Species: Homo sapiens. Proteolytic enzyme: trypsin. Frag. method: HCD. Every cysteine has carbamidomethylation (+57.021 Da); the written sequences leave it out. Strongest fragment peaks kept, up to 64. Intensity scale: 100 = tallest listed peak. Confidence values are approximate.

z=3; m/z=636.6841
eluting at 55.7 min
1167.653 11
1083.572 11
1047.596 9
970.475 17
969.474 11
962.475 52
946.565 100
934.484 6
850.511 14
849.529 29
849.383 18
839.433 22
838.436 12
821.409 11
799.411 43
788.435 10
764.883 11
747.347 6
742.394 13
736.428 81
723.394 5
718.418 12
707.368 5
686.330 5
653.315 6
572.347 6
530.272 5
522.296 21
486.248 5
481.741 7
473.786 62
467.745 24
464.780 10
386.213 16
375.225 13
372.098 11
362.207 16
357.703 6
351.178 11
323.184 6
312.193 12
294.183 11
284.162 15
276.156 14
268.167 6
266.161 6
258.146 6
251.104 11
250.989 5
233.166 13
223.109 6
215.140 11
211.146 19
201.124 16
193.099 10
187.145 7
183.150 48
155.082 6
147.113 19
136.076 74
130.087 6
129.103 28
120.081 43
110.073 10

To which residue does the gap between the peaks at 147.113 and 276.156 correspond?
That is a gap of 129.043, so it matches glutamate (E) (residue mass 129.043).

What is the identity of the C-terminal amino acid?
Lysine, written K.

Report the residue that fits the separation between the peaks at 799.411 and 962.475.
Taking the difference yields 163.064, in agreement with tyrosine (Y), residue mass 163.063.

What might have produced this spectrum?
KHSQ(+0.98)FIGYPITLFVEK
Confidence: confident, 99%

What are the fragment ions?
* 110.073 = immonium H
* 120.081 = immonium F
* 129.103 = y1-H2O
* 130.087 = y1-NH3
* 136.076 = immonium Y
* 147.113 = y1
* 183.150 = internal-PI-CO
* 187.145 = internal-IT-CO
* 211.146 = internal-PI
* 215.140 = internal-IT
* 258.146 = y2-H2O
* 266.161 = b2
* 276.156 = y2
* 294.183 = internal-PIT-H2O
* 312.193 = internal-PIT
* 362.207 = internal-TLF
* 375.225 = y3
* 464.780 = y8-H2O++
* 473.786 = y8++
* 481.741 = b8++
* 522.296 = y4
* 530.272 = b9++
* 572.347 = internal-PITLF
* 718.418 = y6-H2O
* 736.428 = y6
* 742.394 = b6
* 799.411 = b7
* 934.484 = a8
* 946.565 = y8
* 962.475 = b8